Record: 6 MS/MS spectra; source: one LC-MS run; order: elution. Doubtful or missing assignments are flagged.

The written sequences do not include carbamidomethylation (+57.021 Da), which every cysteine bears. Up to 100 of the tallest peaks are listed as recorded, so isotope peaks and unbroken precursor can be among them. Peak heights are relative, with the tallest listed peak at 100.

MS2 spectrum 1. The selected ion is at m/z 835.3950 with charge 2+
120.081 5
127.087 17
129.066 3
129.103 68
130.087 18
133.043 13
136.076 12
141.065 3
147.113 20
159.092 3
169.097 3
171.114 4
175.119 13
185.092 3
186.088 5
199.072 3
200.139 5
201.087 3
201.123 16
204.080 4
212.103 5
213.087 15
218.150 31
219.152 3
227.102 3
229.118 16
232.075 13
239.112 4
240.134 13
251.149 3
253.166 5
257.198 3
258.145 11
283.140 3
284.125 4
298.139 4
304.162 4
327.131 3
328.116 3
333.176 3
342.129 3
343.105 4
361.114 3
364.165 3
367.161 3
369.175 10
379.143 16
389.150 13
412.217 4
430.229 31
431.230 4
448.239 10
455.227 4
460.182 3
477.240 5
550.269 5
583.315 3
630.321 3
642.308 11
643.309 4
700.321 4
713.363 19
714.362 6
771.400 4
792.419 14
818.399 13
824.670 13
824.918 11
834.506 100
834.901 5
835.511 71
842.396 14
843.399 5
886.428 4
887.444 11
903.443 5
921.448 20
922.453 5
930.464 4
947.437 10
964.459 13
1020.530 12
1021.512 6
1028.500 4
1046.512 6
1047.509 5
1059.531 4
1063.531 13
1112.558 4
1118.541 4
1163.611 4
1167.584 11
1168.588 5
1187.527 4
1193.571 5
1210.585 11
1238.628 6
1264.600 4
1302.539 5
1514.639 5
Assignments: -
Best match: unidentified

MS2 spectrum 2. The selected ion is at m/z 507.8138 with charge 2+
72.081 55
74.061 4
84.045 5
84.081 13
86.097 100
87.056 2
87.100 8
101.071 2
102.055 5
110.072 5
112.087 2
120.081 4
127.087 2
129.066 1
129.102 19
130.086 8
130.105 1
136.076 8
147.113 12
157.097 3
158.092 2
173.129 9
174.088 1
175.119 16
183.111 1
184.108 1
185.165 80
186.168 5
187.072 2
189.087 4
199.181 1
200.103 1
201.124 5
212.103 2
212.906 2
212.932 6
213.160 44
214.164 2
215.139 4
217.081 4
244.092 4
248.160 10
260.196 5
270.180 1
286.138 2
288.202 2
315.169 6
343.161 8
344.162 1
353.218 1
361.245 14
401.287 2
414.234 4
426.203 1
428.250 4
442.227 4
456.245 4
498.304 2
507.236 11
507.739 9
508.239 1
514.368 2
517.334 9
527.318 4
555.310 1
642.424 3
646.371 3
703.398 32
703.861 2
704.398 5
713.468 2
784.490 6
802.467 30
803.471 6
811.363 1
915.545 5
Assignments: 147.113 y1 +K, 260.196 y2 +I, 361.245 y3 +T, 157.097 b1 +[Carbamyl]-L, 286.138 b2 +E, 456.245 b4 +AV, 555.310 b5 +V, 130.086 y1-NH3, 129.102 a1, 428.250 a4, 527.318 a5, 270.180 AVV internal, 72.081 imm. V, 74.061 imm. T, 84.045 imm. E-H2O, 84.081 imm. K-NH3, 86.097 imm. L/I, 102.055 imm. E, 87.100 imm. L/I 13C, 130.105 a1 13C
Best match: [Carbamyl]-LEAVVVTIK
Certainty: 75%
Close rivals: another sequence or form - 25%

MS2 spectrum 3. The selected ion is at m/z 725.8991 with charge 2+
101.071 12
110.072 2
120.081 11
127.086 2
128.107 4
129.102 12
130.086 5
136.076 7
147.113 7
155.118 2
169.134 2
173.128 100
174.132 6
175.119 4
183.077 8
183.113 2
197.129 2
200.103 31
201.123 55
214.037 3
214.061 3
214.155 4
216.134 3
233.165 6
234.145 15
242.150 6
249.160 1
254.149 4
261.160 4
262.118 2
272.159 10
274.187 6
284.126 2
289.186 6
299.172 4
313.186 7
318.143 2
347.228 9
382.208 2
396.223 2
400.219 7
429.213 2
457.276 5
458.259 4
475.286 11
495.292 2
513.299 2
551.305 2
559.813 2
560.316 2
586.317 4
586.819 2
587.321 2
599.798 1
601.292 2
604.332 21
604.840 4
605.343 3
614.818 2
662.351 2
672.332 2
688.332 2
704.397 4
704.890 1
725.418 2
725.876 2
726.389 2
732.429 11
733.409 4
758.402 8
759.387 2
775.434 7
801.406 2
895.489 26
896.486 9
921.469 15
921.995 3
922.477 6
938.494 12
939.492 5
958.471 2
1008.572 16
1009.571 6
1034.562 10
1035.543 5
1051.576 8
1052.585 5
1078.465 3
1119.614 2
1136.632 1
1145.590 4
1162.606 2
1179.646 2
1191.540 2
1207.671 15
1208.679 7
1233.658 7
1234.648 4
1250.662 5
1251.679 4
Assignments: 147.113 y1 +K, 234.145 y2 +S, 347.228 y3 +L, 475.286 y4 +Q, 604.332 y5 +E, 775.434 y6 +K[Carbamyl], 938.494 y7 +Y, 1051.576 y8 +L, 1179.646 y9 +Q, 1250.662 y10 +A, 201.123 b2 +TV, 272.159 b3 +A, 400.219 b4 +Q, 513.299 b5 +L, 129.102 y1-H2O, 130.086 y1-NH3, 216.134 y2-H2O, 457.276 y4-H2O, 458.259 y4-NH3, 586.317 y5-H2O, 758.402 y6-NH3, 921.469 y7-NH3, 1034.562 y8-NH3, 1162.606 y9-NH3, 1233.658 y10-NH3, 183.113 b2-H2O, 254.149 b3-H2O, 382.208 b4-H2O, 495.292 b5-H2O, 173.128 a2, 200.103 AQ internal, 214.155 QL-CO internal, 242.150 QL internal, 299.172 VAQ internal, 313.186 AQL internal, 101.071 imm. Q, 136.076 imm. Y, 174.132 a2 13C, 587.321 y5-H2O 13C, 922.477 y7-NH3 13C, 939.492 y7 13C, 1052.585 y8 13C
Best match: TVAQLYK[Carbamyl]EQLSK
Certainty: 90%
Modifications: carbamylation on K7; Molecular formula: C64H107N17O21; Explained intensity: 65%; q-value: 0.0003; Source protein: Myosin motor domain-containing protein (DPMN_026642, A0A9D4RDQ0)

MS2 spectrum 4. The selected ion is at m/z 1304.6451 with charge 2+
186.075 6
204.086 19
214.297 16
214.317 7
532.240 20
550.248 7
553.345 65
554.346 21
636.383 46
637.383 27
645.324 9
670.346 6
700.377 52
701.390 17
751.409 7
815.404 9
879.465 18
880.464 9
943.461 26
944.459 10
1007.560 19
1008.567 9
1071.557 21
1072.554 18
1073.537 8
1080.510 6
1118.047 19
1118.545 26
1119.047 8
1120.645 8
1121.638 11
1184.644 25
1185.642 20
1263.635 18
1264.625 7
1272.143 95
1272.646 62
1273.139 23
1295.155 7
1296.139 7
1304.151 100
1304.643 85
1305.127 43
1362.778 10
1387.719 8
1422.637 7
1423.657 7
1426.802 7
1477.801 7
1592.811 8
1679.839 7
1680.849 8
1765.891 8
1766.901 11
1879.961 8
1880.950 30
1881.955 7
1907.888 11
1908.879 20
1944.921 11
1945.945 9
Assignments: 553.345 y5, 700.377 y6 +M[Oxidation], 815.404 y7 +D, 943.461 y8 +Q, 1071.557 y9 +K, 1184.644 y10 +L, 550.248 b5, 1422.637 b13, 636.383 y6-CH4SO, 751.409 y7-CH4SO, 879.465 y8-CH4SO, 1007.560 y9-CH4SO, 1120.645 y10-CH4SO, 1765.891 y16-CH4SO, 532.240 b5-H2O, 645.324 b6-H2O, 554.346 y5 13C, 637.383 y6-CH4SO 13C, 880.464 y8-CH4SO 13C, 944.459 y8 13C, 1008.567 y9-CH4SO 13C, 1072.554 y9 13C, 1121.638 y10-CH4SO 13C, 1185.642 y10 13C, 1766.901 y16-CH4SO 13C
Best match: VGYETINSSDDQILKQDM[Oxidation]PPALR via the M+2 peak
Certainty: 75%
Close rivals: VGYETIN[Deamidated]SSDDQILKQDM[Oxidation]PPALR via the M+1 peak - 5%; VGYETINSSDDQ[Deamidated]ILKQDM[Oxidation]PPALR via the M+1 peak - 5%
Source protein: Vinculin (DPMN_012852, A0A9D4N7T8)

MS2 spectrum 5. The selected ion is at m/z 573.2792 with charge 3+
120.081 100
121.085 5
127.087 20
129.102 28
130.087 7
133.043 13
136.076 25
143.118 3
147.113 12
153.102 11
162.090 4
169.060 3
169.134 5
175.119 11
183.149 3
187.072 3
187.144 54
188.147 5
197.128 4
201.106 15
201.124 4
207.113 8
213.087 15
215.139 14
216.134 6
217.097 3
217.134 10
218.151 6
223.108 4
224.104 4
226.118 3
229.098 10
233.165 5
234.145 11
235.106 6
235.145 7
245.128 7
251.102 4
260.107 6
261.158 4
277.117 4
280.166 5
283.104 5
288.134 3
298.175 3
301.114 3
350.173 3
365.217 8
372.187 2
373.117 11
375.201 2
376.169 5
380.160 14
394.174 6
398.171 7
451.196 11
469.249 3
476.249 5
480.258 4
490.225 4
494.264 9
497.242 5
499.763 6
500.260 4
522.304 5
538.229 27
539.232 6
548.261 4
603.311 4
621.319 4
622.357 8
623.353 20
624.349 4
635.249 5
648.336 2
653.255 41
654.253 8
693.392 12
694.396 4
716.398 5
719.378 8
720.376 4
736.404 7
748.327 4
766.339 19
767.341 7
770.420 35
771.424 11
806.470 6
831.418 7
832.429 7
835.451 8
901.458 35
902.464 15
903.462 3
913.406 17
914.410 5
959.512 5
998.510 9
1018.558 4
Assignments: -
Best match: unassigned

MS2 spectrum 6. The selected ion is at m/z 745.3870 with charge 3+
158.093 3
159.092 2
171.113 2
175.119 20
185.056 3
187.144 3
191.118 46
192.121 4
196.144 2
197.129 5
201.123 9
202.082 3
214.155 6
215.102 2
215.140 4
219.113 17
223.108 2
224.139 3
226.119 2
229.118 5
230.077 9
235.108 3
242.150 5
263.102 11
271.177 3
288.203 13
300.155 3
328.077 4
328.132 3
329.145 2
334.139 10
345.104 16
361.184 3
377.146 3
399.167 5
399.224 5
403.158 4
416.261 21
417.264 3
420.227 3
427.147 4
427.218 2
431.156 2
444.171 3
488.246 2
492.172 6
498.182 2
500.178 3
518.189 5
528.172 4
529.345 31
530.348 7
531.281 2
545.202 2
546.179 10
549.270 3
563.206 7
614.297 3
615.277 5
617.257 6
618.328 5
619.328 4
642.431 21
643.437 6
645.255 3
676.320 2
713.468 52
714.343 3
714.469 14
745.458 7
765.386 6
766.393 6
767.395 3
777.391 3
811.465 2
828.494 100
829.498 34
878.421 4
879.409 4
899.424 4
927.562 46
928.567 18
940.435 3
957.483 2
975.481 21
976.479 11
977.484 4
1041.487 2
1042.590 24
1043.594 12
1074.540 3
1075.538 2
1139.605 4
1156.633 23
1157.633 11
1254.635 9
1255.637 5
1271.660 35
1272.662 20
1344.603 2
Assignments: 420.227 y3 +CIK, 549.270 y4 +E, 878.421 y7 +TLD, 975.481 y8 +P, 488.246 y8(2+), 1074.540 y9 +V, 242.150 b2 +QL, 224.139 b2-H2O, 614.297 b5-H2O, 615.277 b5-NH3, 714.343 b6-NH3, 899.424 b8-H2O, 214.155 a2, 976.479 y8 13C, 977.484 y8 13C2, 1075.538 y9 13C
Best match: QLFQDVADKLVPTLDECIK via the M+2 peak
Certainty: 75%
Close rivals: QLFQ[Deamidated]DVADKLVPTLDECIK via the M+1 peak - 10%
Source protein: Uncharacterized protein (DPMN_176534, A0A9D4E731)

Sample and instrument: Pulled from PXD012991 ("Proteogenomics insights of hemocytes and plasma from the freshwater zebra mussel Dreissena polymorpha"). Organism: Dreissena polymorpha. Cleaved with trypsin. The data come from Q Exactive.